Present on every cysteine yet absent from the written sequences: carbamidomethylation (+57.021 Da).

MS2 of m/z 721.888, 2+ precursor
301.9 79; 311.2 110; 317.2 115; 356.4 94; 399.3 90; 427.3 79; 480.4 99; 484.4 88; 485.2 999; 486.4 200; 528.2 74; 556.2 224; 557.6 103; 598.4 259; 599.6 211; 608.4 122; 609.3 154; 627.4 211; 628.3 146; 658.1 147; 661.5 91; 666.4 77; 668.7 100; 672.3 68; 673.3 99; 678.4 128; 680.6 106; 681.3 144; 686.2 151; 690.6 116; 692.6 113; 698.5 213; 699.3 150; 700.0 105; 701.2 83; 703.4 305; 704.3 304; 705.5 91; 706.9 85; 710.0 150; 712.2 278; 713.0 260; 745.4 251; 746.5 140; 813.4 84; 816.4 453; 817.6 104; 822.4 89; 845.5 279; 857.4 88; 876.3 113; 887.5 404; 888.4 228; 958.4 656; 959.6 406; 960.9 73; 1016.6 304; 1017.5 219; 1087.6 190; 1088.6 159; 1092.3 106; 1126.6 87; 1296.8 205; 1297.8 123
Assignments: 317.2: y3, 485.2: y5, 598.4: y6, 745.4: y7, 816.4: y8, 887.5: y9, 1016.6: y10, 1087.6: y11, 608.4: y13++, 658.1: y14++, 356.4: b5, 427.3: b6, 556.2: b7, 627.4: b8, 698.5: b9, 845.5: b10, 958.4: b11, 1126.6: b13, 1296.8: b15, 609.3: b8-H2O, 399.3: a6, 528.2: a7, 486.4: y5 isotope, 746.5: y7 isotope, 817.6: y8 isotope, 888.4: y9 isotope, 959.6: b11 isotope, 1017.5: y10 isotope, 1088.6: y11 isotope, 1297.8: b15 isotope
Possible identities:
1) GAVGAAEAAM[Oxidation]IPAGLK - almost certain
Mods: oxidation on M10
Explained intensity: 62%
Order not fixed by the main ion series: G1-A2, G4-A5, P12-A13, G14-L15

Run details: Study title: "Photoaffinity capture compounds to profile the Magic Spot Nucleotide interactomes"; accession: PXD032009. Species in the dataset: Escherichia coli and Salmonella enterica subsp. enterica serovar Typhimurium. The proteins were cleaved with trypsin. Low-resolution MS/MS; allow 0.5 m/z on fragment masses.